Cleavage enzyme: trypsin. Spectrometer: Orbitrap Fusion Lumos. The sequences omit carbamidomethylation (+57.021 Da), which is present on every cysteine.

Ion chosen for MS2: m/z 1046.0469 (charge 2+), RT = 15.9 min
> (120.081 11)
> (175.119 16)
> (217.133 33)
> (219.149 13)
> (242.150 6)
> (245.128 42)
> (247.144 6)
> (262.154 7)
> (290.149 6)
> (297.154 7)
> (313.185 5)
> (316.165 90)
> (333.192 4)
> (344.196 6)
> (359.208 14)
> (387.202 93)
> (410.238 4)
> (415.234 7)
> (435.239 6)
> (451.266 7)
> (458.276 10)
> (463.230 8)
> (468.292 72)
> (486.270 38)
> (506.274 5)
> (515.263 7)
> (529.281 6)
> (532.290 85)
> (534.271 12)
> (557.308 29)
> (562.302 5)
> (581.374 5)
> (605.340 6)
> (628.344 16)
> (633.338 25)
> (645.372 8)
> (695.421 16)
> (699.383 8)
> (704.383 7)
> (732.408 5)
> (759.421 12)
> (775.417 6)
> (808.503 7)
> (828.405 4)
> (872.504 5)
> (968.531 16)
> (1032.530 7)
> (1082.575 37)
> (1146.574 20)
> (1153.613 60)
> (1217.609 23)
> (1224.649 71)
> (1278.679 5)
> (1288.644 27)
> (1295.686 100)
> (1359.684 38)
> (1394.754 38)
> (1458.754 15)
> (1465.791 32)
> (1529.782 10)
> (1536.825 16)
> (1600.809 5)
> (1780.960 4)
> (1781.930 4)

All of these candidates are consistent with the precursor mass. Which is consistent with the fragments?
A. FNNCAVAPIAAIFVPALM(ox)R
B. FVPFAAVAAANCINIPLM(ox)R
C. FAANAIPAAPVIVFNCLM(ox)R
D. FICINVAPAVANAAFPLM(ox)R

Option B. Counting the matched b and y ions gives 3 for A, 19 for B, 3 for C and 4 for D.

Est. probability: 0.99
Labelled peaks: y1 at 175.119; y3 at 435.239; y4 at 532.290; y5 at 645.372; y6 at 759.421; y7 at 872.504; y8 at 1032.530; y9 at 1146.574; y10 at 1217.609; y11 at 1288.644; y12 at 1359.684; y13 at 1458.754; y14 at 1529.782; y15 at 1600.809; b2 at 247.144; b3 at 344.196; b5 at 562.302; b6 at 633.338; b7 at 732.408; y4-CH4SO at 468.292; y4-NH3 at 515.263; y5-CH4SO at 581.374; y5-NH3 at 628.344; y6-CH4SO at 695.421; y7-CH4SO at 808.503; y8-CH4SO at 968.531; y9-CH4SO at 1082.575; y10-CH4SO at 1153.613; y11-CH4SO at 1224.649; y12-CH4SO at 1295.686; y13-CH4SO at 1394.754; y14-CH4SO at 1465.791; y15-CH4SO at 1536.825; y17-CH4SO at 1780.960; a2 at 219.149; a6 at 605.340; int. AAV at 242.150; int. FAA at 290.149; int. AAVA at 313.185; int. PFA at 316.165; int. PFAA at 387.202; int. VPFA at 415.234; int. PFAAV at 486.270; int. PFAAVA at 557.308; immonium F at 120.081